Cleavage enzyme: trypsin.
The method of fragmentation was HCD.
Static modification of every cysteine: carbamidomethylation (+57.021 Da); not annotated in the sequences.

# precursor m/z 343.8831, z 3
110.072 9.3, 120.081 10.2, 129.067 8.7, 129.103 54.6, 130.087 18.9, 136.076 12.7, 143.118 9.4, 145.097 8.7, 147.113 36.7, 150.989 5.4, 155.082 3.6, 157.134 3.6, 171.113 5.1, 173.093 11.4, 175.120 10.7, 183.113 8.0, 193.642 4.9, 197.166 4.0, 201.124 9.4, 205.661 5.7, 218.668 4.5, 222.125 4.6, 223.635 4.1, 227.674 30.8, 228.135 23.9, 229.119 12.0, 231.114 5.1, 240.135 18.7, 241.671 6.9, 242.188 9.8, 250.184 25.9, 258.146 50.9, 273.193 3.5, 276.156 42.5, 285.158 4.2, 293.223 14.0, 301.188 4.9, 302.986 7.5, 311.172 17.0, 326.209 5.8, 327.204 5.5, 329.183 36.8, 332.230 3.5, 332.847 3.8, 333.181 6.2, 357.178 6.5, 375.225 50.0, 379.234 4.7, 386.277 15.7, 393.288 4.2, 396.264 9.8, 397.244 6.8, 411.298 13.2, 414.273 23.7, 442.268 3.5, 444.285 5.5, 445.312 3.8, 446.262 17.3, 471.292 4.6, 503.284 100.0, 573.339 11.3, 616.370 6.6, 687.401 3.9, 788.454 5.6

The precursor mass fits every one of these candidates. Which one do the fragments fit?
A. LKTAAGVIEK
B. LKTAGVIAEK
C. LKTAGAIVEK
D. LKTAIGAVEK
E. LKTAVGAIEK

Candidate D.

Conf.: 0.99
Peak annotations:
147.113 → y1
276.156 → y2
375.225 → y3
446.262 → y4
223.635 → y4++
503.284 → y5
616.370 → y6
687.401 → y7
788.454 → y8
242.188 → b2
414.273 → b4
442.268 → b9++
129.103 → y1-H2O
130.087 → y1-NH3
258.146 → y2-H2O
326.209 → b3-NH3
396.264 → b4-H2O
397.244 → b4-NH3
386.277 → a4
129.067 → int GA
143.118 → int IG-CO
145.097 → int TA-CO
155.082 → int TA-H2O
171.113 → int IG
173.093 → int TA
201.124 → int VE-CO
228.135 → int GAV
229.119 → int VE
301.188 → int KTA
357.178 → int GAVE